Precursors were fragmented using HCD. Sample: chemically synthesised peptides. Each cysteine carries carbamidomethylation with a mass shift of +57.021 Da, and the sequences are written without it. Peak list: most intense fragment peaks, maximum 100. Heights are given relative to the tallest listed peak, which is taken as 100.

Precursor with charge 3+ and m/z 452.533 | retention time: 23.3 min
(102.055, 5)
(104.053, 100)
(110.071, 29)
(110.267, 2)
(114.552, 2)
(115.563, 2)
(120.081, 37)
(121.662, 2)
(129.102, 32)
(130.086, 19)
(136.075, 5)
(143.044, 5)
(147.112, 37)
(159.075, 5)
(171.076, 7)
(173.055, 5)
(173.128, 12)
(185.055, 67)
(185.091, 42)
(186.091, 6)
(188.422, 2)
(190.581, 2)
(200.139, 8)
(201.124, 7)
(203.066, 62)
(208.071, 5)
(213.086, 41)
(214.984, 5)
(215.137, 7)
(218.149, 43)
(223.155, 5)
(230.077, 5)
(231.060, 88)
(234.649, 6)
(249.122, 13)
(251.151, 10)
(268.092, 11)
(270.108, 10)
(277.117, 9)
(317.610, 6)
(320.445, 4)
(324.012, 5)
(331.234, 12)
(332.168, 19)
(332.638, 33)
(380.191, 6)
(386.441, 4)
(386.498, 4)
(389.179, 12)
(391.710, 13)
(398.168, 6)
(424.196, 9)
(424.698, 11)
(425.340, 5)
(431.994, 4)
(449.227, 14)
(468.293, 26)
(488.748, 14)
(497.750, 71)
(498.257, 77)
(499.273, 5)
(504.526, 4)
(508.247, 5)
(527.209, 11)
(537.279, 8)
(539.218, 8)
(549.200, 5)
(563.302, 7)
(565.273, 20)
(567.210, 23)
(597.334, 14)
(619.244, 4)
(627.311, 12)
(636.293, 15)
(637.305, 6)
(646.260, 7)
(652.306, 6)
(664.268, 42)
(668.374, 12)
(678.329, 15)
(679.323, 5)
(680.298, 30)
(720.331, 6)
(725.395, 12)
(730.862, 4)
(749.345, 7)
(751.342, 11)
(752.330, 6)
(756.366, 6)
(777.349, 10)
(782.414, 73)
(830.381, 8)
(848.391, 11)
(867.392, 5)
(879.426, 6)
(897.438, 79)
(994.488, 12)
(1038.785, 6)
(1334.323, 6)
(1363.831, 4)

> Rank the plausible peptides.
* DDMPDGGAEHIAK	99%

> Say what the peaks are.
| m/z | ion |
|---|---|
| 102.055 | immonium E |
| 104.053 | immonium M |
| 110.071 | immonium H |
| 129.102 | y1-H2O |
| 130.086 | y1-NH3 |
| 147.112 | y1 |
| 173.055 | DG internal |
| 185.091 | PD-CO internal |
| 200.139 | y2-H2O |
| 201.124 | y2-NH3 |
| 203.066 | a2 |
| 213.086 | PD internal |
| 218.149 | y2 |
| 223.155 | HI-CO internal |
| 230.077 | DGG internal |
| 231.060 | b2 |
| 234.649 | y4²⁺ |
| 251.151 | HI internal |
| 270.108 | PDG internal |
| 331.234 | y3 |
| 332.168 | y10³⁺ |
| 380.191 | EHI internal |
| 391.710 | y8²⁺ |
| 398.168 | PDGGA internal |
| 449.227 | y9²⁺ |
| 468.293 | y4 |
| 488.748 | y10-H2O²⁺ |
| 497.750 | y10²⁺ |
| 527.209 | PDGGAE internal |
| 597.334 | y5 |
| 668.374 | y6 |
| 725.395 | y7 |
| 782.414 | y8 |
| 879.426 | y9-H2O |
| 897.438 | y9 |
| 994.488 | y10 |